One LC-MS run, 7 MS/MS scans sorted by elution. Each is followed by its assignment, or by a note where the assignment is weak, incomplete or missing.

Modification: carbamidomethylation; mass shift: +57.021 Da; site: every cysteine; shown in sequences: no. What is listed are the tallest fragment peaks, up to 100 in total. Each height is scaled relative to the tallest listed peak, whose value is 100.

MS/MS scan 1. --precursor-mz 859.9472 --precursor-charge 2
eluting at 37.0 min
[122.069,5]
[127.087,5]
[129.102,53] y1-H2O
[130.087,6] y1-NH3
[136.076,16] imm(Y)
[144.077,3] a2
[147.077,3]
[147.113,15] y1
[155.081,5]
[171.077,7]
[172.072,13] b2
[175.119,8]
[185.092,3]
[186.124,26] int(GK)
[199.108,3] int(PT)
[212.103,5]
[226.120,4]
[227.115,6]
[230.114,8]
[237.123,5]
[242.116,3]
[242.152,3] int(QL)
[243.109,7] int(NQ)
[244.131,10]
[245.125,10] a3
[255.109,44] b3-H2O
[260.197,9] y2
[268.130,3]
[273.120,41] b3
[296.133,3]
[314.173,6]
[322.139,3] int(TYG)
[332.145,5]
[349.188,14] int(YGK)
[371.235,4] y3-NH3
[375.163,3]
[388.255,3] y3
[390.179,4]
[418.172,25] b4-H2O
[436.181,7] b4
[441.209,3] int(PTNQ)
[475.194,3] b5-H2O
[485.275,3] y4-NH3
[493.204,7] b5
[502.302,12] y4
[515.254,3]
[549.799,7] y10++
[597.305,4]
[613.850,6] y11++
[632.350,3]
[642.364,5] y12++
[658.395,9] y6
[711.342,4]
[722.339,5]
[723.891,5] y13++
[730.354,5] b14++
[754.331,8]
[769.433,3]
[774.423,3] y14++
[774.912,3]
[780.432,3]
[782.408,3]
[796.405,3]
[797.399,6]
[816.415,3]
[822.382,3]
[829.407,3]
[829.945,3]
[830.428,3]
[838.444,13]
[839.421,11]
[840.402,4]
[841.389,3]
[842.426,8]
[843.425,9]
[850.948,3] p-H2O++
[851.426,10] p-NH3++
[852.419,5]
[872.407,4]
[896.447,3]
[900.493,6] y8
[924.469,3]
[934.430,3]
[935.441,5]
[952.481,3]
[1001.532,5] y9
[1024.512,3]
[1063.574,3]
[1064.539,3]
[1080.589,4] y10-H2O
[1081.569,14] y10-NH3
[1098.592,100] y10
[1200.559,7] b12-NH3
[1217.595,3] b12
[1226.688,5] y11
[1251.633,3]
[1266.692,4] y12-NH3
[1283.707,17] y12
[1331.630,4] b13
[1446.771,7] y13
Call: [+43.0058]-GATYGKPTNQGVNQLK
P(correct): 0.85
Alternatives: something else - 0.15
Modified residues: carbamylation on the N-terminus
Mass error: +3.0 ppm
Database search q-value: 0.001
Protein: Ribosomal protein L15 (rpl15, A0ABP0BPA1)

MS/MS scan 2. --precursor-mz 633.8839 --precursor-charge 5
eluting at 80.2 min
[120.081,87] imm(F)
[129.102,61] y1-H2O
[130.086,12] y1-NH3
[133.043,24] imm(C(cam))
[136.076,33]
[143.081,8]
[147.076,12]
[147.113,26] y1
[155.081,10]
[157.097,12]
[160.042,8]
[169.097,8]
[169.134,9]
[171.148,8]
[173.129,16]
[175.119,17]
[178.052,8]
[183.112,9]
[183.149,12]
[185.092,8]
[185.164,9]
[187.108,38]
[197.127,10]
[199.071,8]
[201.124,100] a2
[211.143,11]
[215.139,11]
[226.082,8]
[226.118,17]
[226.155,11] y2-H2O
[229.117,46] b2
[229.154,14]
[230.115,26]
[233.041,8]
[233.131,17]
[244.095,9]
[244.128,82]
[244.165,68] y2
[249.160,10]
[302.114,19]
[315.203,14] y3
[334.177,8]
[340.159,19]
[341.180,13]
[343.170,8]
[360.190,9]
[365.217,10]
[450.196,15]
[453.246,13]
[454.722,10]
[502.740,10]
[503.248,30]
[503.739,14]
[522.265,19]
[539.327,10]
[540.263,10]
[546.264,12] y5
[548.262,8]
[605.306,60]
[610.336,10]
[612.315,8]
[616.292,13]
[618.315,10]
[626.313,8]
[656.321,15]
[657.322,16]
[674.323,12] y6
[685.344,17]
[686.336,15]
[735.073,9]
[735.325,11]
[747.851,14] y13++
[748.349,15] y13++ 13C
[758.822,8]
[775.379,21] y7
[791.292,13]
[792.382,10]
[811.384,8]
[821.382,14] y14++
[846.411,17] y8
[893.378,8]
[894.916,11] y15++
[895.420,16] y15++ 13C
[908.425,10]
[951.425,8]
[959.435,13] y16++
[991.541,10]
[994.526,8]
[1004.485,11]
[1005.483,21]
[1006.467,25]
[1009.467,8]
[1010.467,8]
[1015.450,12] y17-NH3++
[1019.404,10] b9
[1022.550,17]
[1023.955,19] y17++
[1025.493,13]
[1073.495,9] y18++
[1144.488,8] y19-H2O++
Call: VENGSKEDCVEEFFHLTHCATQCAAPK via the M+1 peak
P(correct): 0.90
Alternatives: VEN[+0.9840]GSKEDCVEEFFHLTHCATQCAAPK - 0.05
A deamidated peptide is hard to tell from a heavier isotope of the unmodified one.
Modified residues: only the fixed ones
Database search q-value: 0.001

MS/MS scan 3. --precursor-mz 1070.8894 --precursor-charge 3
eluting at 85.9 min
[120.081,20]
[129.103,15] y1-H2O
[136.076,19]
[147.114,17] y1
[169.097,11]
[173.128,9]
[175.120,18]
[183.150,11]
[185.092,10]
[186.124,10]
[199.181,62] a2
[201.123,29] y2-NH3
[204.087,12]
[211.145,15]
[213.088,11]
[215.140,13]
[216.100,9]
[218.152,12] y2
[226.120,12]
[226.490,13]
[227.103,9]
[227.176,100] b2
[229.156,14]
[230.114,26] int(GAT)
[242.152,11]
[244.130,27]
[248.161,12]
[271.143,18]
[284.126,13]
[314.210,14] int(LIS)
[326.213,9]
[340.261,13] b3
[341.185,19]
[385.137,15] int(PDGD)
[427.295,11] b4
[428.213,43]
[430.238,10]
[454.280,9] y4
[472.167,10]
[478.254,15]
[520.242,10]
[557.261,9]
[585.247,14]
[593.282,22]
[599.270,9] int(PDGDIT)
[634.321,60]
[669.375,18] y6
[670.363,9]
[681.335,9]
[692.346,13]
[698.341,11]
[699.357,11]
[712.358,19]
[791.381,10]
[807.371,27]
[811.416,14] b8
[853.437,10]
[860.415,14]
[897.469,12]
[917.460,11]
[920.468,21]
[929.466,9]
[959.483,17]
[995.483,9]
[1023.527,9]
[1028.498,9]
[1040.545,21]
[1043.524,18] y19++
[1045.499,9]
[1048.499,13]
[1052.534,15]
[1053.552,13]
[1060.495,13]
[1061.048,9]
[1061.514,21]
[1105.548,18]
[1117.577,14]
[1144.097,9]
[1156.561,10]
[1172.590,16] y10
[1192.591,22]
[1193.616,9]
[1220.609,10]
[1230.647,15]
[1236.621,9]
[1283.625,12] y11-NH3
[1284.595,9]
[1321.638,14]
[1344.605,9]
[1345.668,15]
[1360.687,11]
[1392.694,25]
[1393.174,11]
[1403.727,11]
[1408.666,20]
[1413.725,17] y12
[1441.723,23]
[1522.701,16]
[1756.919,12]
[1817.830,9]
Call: ILISPDGDITVTNDGATILQQM[+15.9949]EVTNHVAK via the M+1 peak
P(correct): 0.90
Modified residues: oxidation on M22
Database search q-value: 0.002

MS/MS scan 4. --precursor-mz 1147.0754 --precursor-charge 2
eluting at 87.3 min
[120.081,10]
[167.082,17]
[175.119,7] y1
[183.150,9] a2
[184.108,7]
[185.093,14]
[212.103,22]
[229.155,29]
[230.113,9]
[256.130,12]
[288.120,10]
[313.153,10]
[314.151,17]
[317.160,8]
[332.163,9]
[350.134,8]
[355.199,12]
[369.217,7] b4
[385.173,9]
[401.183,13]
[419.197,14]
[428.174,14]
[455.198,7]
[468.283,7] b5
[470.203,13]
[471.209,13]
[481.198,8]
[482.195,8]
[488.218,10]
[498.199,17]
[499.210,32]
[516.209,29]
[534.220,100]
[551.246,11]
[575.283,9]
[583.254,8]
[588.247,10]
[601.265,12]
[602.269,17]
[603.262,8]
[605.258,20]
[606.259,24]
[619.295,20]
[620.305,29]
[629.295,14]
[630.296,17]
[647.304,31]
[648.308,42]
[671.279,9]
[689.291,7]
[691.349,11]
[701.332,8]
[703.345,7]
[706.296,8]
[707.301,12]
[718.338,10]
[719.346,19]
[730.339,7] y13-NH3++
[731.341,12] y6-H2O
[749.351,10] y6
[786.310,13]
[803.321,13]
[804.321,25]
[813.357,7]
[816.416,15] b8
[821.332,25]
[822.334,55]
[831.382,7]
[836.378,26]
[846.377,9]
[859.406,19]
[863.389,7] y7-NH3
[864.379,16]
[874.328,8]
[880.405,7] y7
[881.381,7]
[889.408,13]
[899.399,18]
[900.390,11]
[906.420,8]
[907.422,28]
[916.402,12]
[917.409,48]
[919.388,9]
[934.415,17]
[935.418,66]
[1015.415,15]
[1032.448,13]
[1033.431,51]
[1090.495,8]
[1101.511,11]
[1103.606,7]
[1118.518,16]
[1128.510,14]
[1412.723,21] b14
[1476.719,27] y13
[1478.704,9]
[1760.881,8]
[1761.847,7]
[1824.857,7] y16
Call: IPSAVGYQPTLAVDMGLM[+15.9949]QER via the M+1 peak
P(correct): 0.30
Alternatives: something else - 0.70

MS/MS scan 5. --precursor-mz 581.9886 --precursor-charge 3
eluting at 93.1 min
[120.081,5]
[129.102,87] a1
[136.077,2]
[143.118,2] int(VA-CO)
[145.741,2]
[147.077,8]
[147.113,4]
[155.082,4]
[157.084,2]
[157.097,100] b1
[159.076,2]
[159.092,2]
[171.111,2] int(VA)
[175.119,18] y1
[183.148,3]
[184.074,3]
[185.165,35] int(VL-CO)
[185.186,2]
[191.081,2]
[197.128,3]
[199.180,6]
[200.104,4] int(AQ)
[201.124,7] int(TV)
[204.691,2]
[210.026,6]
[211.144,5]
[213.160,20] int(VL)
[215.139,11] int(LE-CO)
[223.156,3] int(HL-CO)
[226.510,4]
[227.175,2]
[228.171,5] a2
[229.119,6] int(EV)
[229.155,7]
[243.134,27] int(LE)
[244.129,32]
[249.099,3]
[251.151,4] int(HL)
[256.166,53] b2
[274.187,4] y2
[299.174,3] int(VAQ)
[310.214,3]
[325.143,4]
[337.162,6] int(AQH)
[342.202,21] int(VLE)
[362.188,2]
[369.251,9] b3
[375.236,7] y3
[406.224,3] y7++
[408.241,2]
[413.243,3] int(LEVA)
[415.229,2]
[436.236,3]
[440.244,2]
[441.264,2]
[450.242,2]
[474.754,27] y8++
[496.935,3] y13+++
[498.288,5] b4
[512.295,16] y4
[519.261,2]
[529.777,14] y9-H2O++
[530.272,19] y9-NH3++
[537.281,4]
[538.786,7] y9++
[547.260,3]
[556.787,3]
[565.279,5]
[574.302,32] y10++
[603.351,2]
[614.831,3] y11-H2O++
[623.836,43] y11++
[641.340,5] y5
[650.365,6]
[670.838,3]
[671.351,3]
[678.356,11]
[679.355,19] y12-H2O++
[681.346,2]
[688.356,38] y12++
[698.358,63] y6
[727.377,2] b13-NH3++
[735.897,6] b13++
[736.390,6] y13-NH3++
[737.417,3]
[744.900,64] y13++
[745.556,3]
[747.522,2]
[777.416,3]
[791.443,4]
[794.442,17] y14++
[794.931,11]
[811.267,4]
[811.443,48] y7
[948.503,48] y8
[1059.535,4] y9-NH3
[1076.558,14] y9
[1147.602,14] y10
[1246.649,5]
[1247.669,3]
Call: [+43.0058]-LVLEVAQHLGEHTVR
P(correct): 0.85
Alternatives: something else - 0.15
Modified residues: carbamylation on the N-terminus
Mass error: +0.7 ppm
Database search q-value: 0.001

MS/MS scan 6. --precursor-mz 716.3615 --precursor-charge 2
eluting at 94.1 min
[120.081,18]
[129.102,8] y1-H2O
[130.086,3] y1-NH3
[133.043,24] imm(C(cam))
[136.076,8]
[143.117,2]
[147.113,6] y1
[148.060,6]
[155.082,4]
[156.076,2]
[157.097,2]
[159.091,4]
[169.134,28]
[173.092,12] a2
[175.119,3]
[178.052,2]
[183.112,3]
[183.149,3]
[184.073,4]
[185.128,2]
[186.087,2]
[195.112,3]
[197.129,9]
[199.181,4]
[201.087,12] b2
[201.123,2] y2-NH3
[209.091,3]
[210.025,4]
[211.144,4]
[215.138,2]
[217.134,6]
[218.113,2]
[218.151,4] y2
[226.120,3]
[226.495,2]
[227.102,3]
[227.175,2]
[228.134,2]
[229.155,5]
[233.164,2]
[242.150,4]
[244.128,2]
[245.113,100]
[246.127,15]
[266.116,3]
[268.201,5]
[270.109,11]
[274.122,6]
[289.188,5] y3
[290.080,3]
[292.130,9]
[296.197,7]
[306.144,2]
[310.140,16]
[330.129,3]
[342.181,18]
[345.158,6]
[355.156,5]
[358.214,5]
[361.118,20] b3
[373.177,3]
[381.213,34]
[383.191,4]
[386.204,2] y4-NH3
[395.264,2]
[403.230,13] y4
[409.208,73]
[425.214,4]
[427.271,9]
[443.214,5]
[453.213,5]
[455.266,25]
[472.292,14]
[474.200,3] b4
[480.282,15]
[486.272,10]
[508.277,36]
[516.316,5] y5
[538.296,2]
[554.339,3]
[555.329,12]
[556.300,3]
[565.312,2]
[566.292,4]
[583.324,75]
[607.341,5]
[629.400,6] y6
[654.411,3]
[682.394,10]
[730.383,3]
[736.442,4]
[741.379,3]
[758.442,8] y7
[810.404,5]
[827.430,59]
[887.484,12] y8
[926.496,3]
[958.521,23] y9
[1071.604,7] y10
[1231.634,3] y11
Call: AECLAEELINAAK
P(correct): 0.90
Modified residues: only the fixed ones
Mass error: +0.6 ppm
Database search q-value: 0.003
Peptide ends: one end was not made by the enzyme

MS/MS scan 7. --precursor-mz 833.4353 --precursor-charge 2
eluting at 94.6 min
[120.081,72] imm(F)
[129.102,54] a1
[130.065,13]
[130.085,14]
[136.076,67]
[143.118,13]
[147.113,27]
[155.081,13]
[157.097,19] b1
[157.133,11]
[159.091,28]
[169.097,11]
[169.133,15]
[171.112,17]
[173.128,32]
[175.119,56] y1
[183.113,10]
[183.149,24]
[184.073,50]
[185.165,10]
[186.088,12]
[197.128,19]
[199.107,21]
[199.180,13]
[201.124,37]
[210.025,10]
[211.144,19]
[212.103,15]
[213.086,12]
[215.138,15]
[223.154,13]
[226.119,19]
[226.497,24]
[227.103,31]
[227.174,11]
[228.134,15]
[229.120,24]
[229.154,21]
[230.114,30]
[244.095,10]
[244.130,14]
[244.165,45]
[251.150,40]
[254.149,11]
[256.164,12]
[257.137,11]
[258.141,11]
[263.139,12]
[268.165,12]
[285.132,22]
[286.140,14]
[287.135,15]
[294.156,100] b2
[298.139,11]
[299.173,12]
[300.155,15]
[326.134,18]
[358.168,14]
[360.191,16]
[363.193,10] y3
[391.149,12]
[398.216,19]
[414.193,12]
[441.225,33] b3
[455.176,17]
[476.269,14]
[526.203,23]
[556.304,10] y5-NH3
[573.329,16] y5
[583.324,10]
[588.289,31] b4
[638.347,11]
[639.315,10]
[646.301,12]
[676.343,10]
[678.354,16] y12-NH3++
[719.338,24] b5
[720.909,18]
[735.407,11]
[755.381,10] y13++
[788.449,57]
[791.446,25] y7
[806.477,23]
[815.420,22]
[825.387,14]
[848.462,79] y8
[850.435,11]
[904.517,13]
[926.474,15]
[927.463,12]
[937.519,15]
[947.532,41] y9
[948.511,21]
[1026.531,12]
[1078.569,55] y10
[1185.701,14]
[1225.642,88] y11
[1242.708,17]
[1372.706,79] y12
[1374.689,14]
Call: [+43.0058]-LHFFMVGFAPLTSR
P(correct): 0.90
Modified residues: carbamylation on the N-terminus
Mass error: +3.8 ppm
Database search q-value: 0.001

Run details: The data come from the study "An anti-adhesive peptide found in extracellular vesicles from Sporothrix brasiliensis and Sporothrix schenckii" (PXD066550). The biological source of the sample is Sporothrix sp. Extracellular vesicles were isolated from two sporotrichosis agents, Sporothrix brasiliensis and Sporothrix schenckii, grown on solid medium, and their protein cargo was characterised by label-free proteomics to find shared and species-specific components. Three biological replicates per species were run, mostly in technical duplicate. Cleavage enzyme: trypsin. Instrument: Orbitrap Exploris 480, HCD.